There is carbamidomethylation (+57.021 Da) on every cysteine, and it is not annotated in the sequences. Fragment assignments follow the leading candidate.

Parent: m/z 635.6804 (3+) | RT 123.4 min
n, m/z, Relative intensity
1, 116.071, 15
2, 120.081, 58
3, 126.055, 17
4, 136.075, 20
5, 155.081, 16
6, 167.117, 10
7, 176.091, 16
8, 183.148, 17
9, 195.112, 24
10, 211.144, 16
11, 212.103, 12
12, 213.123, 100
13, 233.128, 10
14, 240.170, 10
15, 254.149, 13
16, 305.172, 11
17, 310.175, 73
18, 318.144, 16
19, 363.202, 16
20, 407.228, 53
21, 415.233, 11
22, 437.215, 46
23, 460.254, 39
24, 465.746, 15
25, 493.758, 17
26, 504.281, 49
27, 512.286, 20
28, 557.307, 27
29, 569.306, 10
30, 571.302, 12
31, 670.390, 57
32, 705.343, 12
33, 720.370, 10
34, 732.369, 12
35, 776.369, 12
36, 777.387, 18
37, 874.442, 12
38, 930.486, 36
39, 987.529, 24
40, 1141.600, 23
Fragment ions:
116.071: y_1+
120.081: immonium F
136.075: immonium Y
155.081: int GP
183.148: a_2+
195.112: y_2-H2O+
211.144: b_2+
212.103: int GPG
213.123: y_2+
310.175: y_3+
318.144: int PYG
363.202: int PPPA
407.228: y_4+
415.233: int PGIF
460.254: int PPPPA
504.281: y_5+
512.286: int PGIFP
557.307: int PPPPPA
670.390: b_7+
987.529: b_10+
1141.600: b_12+
Best hit: IPPPPPAPYGPGIFPPPPP (confident)
PTMs: none
Elemental formula: C97H137N19O21
Calculated monoisotopic mass: 1904.0236 Da
Bond coverage: 9 of 18
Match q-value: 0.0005
Protein: Submaxillary gland androgen-regulated protein 3B (SMR3B, P02814)
Location: 59-77
Species: Homo sapiens
Precursor neutral mass: 1904.019 Da

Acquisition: The study's record names Mycobacterium tuberculosis and Homo sapiens. Proteins were subjected to digestion with trypsin. MS instrument: Q Exactive | fragmentation: HCD.